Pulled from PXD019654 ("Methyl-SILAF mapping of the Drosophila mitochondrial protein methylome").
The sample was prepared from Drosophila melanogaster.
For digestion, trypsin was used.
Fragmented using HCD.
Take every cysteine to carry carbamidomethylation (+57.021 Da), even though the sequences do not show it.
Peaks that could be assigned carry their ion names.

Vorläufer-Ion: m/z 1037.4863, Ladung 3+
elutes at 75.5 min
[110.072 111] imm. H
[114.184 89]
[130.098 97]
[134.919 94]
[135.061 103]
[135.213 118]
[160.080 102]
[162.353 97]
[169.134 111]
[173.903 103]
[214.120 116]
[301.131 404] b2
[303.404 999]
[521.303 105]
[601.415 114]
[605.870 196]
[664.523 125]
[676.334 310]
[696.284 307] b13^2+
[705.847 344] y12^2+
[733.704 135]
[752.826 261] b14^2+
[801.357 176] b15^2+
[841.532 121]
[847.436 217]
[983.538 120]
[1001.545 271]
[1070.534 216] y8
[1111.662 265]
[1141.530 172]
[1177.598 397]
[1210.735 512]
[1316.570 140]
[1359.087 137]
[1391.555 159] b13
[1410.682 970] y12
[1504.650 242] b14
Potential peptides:
  YHGGHGPHSTMNDLPVPAGDWKEQHSQK	tentative
Measured neutral mass: 3109.437 Da